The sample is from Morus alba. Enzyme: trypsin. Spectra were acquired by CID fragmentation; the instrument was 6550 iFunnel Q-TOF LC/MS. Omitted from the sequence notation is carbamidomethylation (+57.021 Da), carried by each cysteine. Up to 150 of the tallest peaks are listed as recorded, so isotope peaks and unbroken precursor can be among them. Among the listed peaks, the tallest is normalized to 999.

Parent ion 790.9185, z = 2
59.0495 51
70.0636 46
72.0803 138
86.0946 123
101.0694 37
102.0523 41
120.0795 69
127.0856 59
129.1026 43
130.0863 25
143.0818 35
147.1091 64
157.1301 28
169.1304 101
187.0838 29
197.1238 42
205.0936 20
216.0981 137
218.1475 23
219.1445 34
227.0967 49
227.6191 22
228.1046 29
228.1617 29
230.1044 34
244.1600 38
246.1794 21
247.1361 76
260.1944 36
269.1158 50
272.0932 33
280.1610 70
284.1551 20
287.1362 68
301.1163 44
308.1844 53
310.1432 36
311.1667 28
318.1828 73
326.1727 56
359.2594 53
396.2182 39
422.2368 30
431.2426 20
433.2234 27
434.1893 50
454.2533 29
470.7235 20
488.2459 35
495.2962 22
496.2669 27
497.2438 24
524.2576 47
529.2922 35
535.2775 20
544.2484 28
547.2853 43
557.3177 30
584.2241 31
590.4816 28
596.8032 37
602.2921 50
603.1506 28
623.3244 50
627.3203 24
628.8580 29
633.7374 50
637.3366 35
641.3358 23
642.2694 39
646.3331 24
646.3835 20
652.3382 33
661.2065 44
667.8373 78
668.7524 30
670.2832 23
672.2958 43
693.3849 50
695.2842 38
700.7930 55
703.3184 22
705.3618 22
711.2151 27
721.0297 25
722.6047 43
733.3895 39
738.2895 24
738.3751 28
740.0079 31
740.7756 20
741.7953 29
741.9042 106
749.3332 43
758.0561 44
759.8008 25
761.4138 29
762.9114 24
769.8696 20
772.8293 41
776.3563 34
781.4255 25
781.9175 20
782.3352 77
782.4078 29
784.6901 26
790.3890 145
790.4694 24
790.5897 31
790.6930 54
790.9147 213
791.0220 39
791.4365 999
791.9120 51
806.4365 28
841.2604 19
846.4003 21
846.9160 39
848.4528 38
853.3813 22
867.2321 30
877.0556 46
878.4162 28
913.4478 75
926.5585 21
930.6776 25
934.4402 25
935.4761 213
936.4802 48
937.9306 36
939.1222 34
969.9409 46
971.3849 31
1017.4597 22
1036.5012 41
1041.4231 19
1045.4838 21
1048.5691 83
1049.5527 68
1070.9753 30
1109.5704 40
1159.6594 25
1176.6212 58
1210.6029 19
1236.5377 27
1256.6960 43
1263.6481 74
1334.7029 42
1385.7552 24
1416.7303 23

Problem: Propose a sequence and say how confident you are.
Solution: VFASQISSDTWLVK - almost certain, 99%

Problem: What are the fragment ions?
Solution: y2 (246.18) | y3 (359.26) | y5 (646.38) | y6 (761.41) | y7 (848.45) | y8 (935.48) | y9 (1048.57) | y10 (1176.62) | y11 (1263.65) | y12 (1334.70) | b3 (318.18) | b7 (733.39) | b10 (1036.50) | y1-H2O (129.10) | y1-NH3 (130.09) | y11-H2O++ (623.32) | b13-H2O (1416.73) | precursor-H2O++ (781.92) | precursor-NH3++ (782.41) | internal ASQ (287.14) | imm. V (72.08) | imm. L/I (86.09) | imm. F (120.08) | y8 isotope (936.48)